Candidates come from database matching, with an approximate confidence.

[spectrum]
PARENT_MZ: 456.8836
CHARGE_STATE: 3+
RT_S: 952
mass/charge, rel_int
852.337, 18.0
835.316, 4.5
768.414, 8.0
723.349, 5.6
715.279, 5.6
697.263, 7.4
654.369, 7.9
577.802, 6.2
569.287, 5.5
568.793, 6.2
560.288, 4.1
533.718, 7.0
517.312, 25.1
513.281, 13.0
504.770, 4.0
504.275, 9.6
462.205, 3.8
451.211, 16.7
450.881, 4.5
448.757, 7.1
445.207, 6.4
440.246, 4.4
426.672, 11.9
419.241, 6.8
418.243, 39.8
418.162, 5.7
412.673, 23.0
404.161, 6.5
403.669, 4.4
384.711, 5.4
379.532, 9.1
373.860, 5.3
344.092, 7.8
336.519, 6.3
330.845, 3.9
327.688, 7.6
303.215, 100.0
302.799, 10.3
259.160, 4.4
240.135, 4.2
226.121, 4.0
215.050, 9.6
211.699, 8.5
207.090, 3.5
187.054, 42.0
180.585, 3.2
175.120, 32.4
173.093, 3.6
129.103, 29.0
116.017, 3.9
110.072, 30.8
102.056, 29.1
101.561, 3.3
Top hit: C[Pyro-carbamidomethyl]AEEKNHVDKR
Posterior probability: 0.75
Alternatives: -
Neutral mass: 1367.629 Da
Annotation:
ion	m/z
y1	175.120
y2	303.215
y3	418.243
y4	517.312
y4++	259.160
y5	654.369
y5++	327.688
y6	768.414
y6++	384.711
y7++	448.757
y8++	513.281
y9++	577.802
b2	215.050
b3	344.092
b6	715.279
b7	852.337
b7++	426.672
b9++	533.718
y7-NH3++	440.246
y8-H2O++	504.275
y8-NH3++	504.770
y9-H2O++	568.793
y9-NH3++	569.287
b6-H2O	697.263
b7-NH3	835.316
b7-NH3++	418.162
a1	116.017
a2	187.054
precursor-H2O+++	450.881
precursor-NH3+++	451.211
immonium E	102.056
immonium H	110.072

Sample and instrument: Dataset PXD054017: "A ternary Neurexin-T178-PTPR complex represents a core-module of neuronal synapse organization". The study covers Mus musculus and Rattus norvegicus. Proteolysis was carried out with trypsin. Precursors were fragmented using HCD.